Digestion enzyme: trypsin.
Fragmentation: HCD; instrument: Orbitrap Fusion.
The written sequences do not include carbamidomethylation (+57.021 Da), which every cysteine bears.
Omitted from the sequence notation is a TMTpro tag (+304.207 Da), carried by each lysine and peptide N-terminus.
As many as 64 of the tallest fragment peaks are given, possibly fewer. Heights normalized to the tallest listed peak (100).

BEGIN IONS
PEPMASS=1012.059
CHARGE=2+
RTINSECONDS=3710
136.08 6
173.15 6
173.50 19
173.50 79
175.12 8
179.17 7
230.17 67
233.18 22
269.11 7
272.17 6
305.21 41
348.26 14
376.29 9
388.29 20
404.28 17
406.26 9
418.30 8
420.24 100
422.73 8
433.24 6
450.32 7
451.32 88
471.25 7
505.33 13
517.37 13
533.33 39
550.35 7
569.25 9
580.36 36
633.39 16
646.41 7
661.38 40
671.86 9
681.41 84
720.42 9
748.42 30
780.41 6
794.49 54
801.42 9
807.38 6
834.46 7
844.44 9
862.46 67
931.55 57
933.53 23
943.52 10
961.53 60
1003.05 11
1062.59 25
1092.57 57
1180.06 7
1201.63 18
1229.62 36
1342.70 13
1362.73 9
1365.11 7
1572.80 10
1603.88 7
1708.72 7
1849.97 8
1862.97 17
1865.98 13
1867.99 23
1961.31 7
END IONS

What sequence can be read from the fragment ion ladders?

For precursor m/z 1012.059 and charge 2+: neutral mass 2022.103 Da.

y series, read from the C-terminus, starting from water plus a proton (19.018):
y1 451.32: +432.30 = K(+304.21)
y2 580.36: +129.04 = E
y3 681.41: +101.05 = T
y4 794.49: +113.08 = L/I
y5 931.55: +137.06 = H
y6 1062.59: +131.04 = M
y(n) 1362.73: +300.14 = a gap that could be H + Y, or N + W
y(n) 1603.88: +241.15 = a gap that could be L/I + Q
Taking the last y ion from MH+ leaves 419.23 = D with the terminal +304.21

Beginning at a proton (1.007), read the b ions from the N-terminus:
b1 420.24: +419.23 = D with the terminal +304.21
b2 533.33: +113.09 = L/I
b3 661.38: +128.05 = Q
b4 748.42: +87.04 = S
b5 862.46: +114.04 = N
b6 961.53: +99.07 = V
b7 1092.57: +131.04 = M
b8 1229.62: +137.05 = H
b9 1342.70: +113.08 = L/I
b11 1572.80: +230.10 = a gap that could be E + T, or M + V
Last b -> MH+ - H2O (whole peptide): 432.30 = K(+304.21)

DLQSNVMHLTEK, calculated mass 2022.107 Da, is the peptide that was matched. Caveat: nothing in these steps tells L from I.

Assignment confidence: 99%
Annotated peaks: b1 420.24, y1 451.32, y3 681.41, b5 862.46, b6 961.53, b7 1092.57, y5 931.55, y4 794.49, cleaved tag 305.21, b3 661.38, b2 533.33, y2 580.36, b8 1229.62, b4 748.42, y6 1062.59, a6 933.53, a8 1201.63, a3 633.39, a2 505.33, b9 1342.70, parent-H2O++ 1003.05, b11 1572.80, b6-H2O 943.52, b5-H2O 844.44, a4 720.42, y9 1362.73, b9++ 671.86, y11 1603.88, int. MH 269.11, a5 834.46